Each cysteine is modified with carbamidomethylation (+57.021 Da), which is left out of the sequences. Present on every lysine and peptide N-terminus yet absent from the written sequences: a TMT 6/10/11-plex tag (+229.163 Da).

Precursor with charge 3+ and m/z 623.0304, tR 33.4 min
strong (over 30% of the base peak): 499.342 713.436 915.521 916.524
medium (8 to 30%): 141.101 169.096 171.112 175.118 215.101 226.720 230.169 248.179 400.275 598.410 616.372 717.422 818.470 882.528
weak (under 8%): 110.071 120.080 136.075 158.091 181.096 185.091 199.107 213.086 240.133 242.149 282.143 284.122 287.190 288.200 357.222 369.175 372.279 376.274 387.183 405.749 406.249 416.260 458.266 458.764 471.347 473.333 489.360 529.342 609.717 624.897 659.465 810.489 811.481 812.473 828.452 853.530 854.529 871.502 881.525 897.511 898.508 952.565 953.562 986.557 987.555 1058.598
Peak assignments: 175.118 is y1 +R | 288.200 is y2 +L | 416.260 is y3 +Q | 529.342 is y4 +I | 616.372 is y5 +S | 717.422 is y6 +T | 818.470 is y7 +T | 915.521 is y8 +P | 458.266 is y8^2 | 986.557 is y9 +A | 287.190 is b1 +G | 400.275 is b2 +L | 499.342 is b3 +V | 598.410 is b4 +V | 713.436 is b5 +D | 810.489 is b6 +P | 881.525 is b7 +A | 952.565 is b8 +A | 158.091 is y1-NH3 | 897.511 is y8-H2O | 372.279 is a2 | 471.347 is a3 | 853.530 is a7 | 141.101 is int(PA-CO) | 169.096 is int(PA) | 171.112 is int(PT-CO) | 181.096 is int(PT-H2O) | 185.091 is int(DP-CO) | 199.107 is int(PT) | 213.086 is int(DP) | 215.101 is int(VD) | 240.133 is int(PAA) | 242.149 is int(IQ) | 284.122 is int(DPA) | 387.183 is int(PTTS) | 230.169 is whole tag | 811.481 is b6+i | 812.473 is b6+2i | 882.528 is b7+i | 953.562 is b8+i
Best match: GLVVDPAAPTTSIQLR, secure
PTMs: only the fixed ones
Calculated mass: 1866.0778 Da
Intensity explained: 75%
Bond coverage: 15 of 15
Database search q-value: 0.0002
Order taken from the database: none

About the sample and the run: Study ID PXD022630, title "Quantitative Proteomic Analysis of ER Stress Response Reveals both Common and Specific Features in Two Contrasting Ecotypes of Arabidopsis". The sample was sourced from Arabidopsis thaliana. Conditions of this sample: material: whole seedlings. Protease used: trypsin. How were the spectra acquired? On Q Exactive, using HCD.